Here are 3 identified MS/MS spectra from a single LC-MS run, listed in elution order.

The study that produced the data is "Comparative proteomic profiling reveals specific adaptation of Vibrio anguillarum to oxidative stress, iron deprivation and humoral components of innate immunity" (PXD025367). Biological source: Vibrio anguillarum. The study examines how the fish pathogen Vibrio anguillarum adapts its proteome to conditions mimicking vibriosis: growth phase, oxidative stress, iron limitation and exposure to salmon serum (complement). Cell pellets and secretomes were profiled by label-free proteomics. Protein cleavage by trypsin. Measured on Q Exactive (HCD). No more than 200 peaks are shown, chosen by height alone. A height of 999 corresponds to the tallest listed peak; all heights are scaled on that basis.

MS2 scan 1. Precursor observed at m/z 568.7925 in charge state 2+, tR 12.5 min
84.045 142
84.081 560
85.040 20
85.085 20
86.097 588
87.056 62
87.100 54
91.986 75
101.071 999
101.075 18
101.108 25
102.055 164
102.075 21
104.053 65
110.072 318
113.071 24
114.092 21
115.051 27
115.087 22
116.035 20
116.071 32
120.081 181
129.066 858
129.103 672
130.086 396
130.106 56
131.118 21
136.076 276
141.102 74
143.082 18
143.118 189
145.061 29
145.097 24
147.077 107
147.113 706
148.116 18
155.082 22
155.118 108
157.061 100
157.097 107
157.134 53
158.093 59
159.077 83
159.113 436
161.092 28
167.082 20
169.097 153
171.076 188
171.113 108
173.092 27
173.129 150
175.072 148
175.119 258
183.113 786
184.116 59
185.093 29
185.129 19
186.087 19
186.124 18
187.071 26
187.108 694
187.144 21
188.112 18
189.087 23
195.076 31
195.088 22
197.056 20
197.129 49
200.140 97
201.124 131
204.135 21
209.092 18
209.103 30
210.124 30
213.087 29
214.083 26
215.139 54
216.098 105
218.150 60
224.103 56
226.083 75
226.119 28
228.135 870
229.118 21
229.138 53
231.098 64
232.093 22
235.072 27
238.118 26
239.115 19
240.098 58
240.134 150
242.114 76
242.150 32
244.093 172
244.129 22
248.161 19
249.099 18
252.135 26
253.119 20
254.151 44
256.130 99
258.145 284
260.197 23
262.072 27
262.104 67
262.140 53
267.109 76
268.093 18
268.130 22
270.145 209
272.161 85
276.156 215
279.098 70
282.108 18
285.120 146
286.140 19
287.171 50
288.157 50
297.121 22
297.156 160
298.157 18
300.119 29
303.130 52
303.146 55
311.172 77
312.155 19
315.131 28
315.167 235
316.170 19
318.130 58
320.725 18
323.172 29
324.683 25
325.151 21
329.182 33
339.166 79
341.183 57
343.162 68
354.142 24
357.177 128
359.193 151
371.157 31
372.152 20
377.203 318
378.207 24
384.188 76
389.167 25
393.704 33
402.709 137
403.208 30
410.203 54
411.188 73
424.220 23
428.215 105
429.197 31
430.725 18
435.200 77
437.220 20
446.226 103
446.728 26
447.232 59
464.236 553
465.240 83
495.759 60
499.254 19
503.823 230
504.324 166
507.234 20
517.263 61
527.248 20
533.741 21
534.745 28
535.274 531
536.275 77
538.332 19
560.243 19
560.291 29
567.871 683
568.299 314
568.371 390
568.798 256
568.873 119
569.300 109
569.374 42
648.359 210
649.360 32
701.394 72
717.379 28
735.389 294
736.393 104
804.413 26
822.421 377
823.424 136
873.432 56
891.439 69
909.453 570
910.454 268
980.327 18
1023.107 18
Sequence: GAVSSSIASTEK
Assignment confidence: secure, 99%
Precursor error: -1.4 ppm; Intensity explained: 68%
Assignments:
147.113 → y1
276.156 → y2
377.203 → y3
464.236 → y4
535.274 → y5
648.359 → y6
324.683 → y6^2
735.389 → y7
822.421 → y8
909.453 → y9
129.066 → b2
228.135 → b3
315.167 → b4
129.103 → y1-H2O
130.086 → y1-NH3
258.145 → y2-H2O
359.193 → y3-H2O
446.226 → y4-H2O
517.263 → y5-H2O
717.379 → y7-H2O
804.413 → y8-H2O
402.709 → y8-H2O^2
891.439 → y9-H2O
495.759 → y10-H2O^2
210.124 → b3-H2O
297.156 → b4-H2O
384.188 → b5-H2O
101.071 → a2
200.140 → a3
287.171 → a4
143.118 → int AV-CO
147.077 → int SS-CO
157.061 → int SS-H2O
157.134 → int IA-CO
159.077 → int AS
159.113 → int VS-CO
161.092 → int ST-CO
169.097 → int VS-H2O
171.076 → int ST-H2O
171.113 → int AV
173.129 → int SI-CO
175.072 → int SS
183.113 → int SI-H2O
185.129 → int IA
187.108 → int VS
189.087 → int ST
201.124 → int SI
213.087 → int TE-H2O
231.098 → int TE
244.093 → int SSS-H2O
254.151 → int SIA-H2O
262.104 → int SSS
270.145 → int SSI-H2O
272.161 → int SIA
288.157 → int SSI
300.119 → int STE-H2O
318.130 → int STE
389.167 → int ASTE
84.045 → immonium E-H2O
84.081 → immonium K-NH3
86.097 → immonium L/I
101.108 → immonium K
102.055 → immonium E
85.085 → immonium K-NH3 iso1
87.100 → immonium L/I iso1
130.106 → y1-H2O iso1
148.116 → y1 iso1
184.116 → int SI-H2O iso1
188.112 → int VS iso1
229.138 → b3 iso1
298.157 → b4-H2O iso1
316.170 → b4 iso1
378.207 → y3 iso1
403.208 → y8-H2O^2 iso1
447.232 → y4-H2O iso1
465.240 → y4 iso1
536.275 → y5 iso1
649.360 → y6 iso1
736.393 → y7 iso1
823.424 → y8 iso1
910.454 → y9 iso1

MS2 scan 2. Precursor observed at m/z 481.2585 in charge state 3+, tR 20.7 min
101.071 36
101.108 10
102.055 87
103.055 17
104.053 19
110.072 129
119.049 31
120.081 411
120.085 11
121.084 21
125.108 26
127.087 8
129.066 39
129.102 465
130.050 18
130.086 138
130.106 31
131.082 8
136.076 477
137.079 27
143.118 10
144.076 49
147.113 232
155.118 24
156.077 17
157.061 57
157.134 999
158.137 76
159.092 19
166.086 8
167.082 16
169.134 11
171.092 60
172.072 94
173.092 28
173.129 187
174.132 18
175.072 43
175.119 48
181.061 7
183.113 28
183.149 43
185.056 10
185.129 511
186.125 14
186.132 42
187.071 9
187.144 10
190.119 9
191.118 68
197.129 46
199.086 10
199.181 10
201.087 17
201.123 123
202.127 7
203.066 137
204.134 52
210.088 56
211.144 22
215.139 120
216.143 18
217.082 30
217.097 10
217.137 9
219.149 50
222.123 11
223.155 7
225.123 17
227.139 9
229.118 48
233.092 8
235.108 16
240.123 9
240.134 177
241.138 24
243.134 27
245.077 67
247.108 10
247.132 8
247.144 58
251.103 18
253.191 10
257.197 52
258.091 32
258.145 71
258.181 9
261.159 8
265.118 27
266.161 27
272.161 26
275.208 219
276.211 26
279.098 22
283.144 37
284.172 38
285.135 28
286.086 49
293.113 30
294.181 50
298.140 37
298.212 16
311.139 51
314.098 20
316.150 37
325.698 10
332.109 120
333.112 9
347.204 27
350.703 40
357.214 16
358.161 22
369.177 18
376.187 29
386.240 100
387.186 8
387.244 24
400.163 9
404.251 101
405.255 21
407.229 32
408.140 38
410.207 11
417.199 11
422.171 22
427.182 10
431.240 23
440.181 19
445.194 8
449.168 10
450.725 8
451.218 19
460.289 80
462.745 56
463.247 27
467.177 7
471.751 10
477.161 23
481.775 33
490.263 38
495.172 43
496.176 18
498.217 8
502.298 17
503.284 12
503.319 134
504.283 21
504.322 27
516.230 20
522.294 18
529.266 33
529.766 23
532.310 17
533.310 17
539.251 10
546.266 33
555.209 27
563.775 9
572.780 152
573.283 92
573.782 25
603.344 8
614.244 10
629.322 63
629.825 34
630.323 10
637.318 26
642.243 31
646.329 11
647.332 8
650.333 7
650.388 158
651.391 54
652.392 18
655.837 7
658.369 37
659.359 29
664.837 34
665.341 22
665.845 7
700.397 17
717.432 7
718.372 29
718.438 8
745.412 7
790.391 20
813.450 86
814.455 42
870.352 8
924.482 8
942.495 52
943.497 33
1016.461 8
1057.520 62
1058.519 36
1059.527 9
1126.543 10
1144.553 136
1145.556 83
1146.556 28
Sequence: IALSDEYFVEKK
Assignment confidence: secure, 99%
Precursor error: +2.5 ppm; Intensity explained: 74%
Assignments:
147.113 → y1
275.208 → y2
404.251 → y3
503.319 → y4
650.388 → y5
325.698 → y5^2
813.450 → y6
407.229 → y6^2
942.495 → y7
471.751 → y7^2
1057.520 → y8
529.266 → y8^2
1144.553 → y9
572.780 → y9^2
664.837 → y11^2
185.129 → b2
298.212 → b3
129.102 → y1-H2O
130.086 → y1-NH3
257.197 → y2-H2O
258.181 → y2-NH3
386.240 → y3-H2O
924.482 → y7-H2O
462.745 → y7-H2O^2
1126.543 → y9-H2O
563.775 → y9-H2O^2
655.837 → y11-H2O^2
157.134 → a2
173.129 → int LS-CO
175.072 → int SD-CO
183.113 → int LS-H2O
185.056 → int SD-H2O
201.123 → int LS
203.066 → int SD
217.082 → int DE-CO
219.149 → int FV-CO
229.118 → int VE
240.134 → int EK-H2O
245.077 → int DE
247.144 → int FV
258.145 → int EK
265.118 → int EY-CO
272.161 → int ALS
283.144 → int YF-CO
293.113 → int EY
298.140 → int LSD-H2O
311.139 → int YF
314.098 → int SDE-H2O
316.150 → int LSD
332.109 → int SDE
357.214 → int VEK
376.187 → int FVE
387.186 → int ALSD
408.140 → int DEY
410.207 → int YFV
422.171 → int EYF-H2O
440.181 → int EYF
445.194 → int LSDE
495.172 → int SDEY
504.283 → int FVEK
539.251 → int EYFV
555.209 → int DEYF
101.108 → immonium K
102.055 → immonium E
120.081 → immonium F
136.076 → immonium Y
121.084 → immonium F iso1
130.106 → y1-H2O iso1
137.079 → immonium Y iso1
158.137 → a2 iso1
174.132 → int LS-CO iso1
186.132 → b2 iso1
202.127 → int LS iso1
241.138 → int EK-H2O iso1
276.211 → y2 iso1
333.112 → int SDE iso1
387.244 → y3-H2O iso1
405.255 → y3 iso1
463.247 → y7-H2O^2 iso1
496.176 → int SDEY iso1
504.322 → y4 iso1
529.766 → y8^2 iso1
573.283 → y9^2 iso1
573.782 → y9^2 iso2
651.391 → y5 iso1
652.392 → y5 iso2
665.341 → y11^2 iso1
665.845 → y11^2 iso2
814.455 → y6 iso1
943.497 → y7 iso1
1058.519 → y8 iso1
1059.527 → y8 iso2
1145.556 → y9 iso1
1146.556 → y9 iso2

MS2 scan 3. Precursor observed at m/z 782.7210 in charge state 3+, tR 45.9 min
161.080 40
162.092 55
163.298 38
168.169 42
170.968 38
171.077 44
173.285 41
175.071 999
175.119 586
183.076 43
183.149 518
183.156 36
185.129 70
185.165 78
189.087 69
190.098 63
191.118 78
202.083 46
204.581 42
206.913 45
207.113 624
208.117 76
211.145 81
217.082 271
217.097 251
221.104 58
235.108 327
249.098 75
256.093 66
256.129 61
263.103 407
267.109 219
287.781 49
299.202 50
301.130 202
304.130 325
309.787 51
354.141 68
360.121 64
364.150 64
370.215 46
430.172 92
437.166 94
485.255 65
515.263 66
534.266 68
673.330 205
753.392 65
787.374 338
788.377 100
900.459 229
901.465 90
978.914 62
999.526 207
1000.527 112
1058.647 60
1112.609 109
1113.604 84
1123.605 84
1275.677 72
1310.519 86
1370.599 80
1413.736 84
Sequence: SSFDTGPIEHYLVLNSTYFR
Assignment confidence: secure, 99%
Precursor error: +3.6 ppm; Intensity explained: 44%
Assignments:
175.119 → y1
485.255 → y3
673.330 → y5
787.374 → y6
900.459 → y7
999.526 → y8
1112.609 → y9
1275.677 → y10
175.071 → b2
437.166 → b4
304.130 → b3-H2O
256.129 → int TGP
364.150 → int FDT
430.172 → int EHY
753.392 → int PIEHYL
788.377 → y6 iso1
901.465 → y7 iso1
1000.527 → y8 iso1
1113.604 → y9 iso1